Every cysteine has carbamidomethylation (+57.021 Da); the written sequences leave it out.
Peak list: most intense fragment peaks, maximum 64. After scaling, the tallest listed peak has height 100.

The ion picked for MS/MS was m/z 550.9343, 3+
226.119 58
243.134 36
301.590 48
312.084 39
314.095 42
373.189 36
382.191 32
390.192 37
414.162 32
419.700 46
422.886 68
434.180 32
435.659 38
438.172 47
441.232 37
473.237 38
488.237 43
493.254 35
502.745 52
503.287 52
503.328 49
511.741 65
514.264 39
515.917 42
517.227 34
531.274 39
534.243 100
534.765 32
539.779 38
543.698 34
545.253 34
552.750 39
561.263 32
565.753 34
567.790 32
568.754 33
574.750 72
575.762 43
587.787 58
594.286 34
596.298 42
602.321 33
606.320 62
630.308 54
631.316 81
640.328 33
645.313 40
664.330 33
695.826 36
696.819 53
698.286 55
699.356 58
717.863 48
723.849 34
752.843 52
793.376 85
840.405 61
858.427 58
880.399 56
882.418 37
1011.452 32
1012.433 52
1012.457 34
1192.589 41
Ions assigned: b3-H2O (314.10) | int(MHI) (382.19) | y3 (390.19) | y4 (503.29) | b5 (517.23) | prec-NH3+++ (545.25) | b10-H2O++ (565.75) | y9++ (567.79) | b10++ (574.75) | y10-NH3++ (587.79) | y10++ (596.30) | a6 (602.32) | b6 (630.31) | b12++ (695.83) | y12++ (717.86) | b13++ (752.84) | b7 (793.38) | y7-H2O (840.41) | y7 (858.43) | b8 (880.40) | b9 (1011.45) | b9 iso1 (1012.46)
Top candidate: SEDKGLYSMHIENK (prob. 0.50); alternatively SEDKGIYSMHIENK (prob. 0.50)
Mass alone cannot separate the I and L versions.

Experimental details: Source species: Adineta vaga. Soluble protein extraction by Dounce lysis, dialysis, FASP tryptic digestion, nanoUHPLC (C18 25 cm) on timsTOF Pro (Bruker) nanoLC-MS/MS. Sample conditions: material: whole animal soluble protein extract. Proteins were subjected to digestion with trypsin. For these measurements the instrument was timsTOF Pro.